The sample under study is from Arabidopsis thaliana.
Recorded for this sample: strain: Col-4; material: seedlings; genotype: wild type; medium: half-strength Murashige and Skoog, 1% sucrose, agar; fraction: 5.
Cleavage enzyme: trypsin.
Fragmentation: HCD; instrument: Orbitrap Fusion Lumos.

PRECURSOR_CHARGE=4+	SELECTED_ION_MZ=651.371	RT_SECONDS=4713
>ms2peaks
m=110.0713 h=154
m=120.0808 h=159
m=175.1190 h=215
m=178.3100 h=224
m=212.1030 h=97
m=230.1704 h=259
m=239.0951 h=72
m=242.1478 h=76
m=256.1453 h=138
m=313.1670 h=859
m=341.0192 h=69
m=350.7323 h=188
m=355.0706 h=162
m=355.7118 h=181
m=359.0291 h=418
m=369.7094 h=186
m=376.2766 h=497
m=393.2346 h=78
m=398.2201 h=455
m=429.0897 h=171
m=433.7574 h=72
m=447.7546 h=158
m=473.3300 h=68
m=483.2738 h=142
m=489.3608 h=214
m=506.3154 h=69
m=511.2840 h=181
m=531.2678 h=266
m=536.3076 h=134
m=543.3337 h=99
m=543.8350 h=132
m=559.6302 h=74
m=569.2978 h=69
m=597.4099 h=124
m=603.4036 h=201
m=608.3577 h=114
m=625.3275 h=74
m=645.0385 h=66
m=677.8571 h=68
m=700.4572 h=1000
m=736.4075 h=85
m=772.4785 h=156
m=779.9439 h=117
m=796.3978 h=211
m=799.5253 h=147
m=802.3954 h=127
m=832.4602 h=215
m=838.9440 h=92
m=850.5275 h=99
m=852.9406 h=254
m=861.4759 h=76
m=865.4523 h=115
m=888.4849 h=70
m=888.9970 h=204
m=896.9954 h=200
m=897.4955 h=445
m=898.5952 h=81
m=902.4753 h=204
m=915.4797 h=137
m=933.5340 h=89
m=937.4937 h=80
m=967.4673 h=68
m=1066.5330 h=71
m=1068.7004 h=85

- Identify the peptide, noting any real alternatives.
  (+229.16)-GSHNIGVAMATEHGLVVPNIK(+229.16), 99%

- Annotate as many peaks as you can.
  110.0713	imm(H)
212.1030	int(PN)
230.1704	intact tag
256.1453	b3^2
313.1670	b4^2
350.7323	y4^2
369.7094	b5^2
376.2766	y1
398.2201	b6^2
447.7546	b7^2
483.2738	b8^2
489.3608	y2
511.2840	b3
531.2678	b14^3
603.4036	y3
625.3275	b4
700.4572	y4
796.3978	b14^2
799.5253	y5
852.9406	b15^2
898.5952	y6
902.4753	b16^2
1068.7004	y8

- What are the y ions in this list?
  y1, y2, y3, y4, y5, y6 and y8.

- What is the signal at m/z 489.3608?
  The peak at m/z 489.3608 belongs to y2, i.e. the last 2 residues (IK), charge 1+.

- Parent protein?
  Lipoamide acyltransferase component of branched-chain alpha-keto acid dehydrogenase complex, mitochondrial (BCE2, Q9M7Z1), residues 341 to 361 (other genes whose proteins hold it: 2).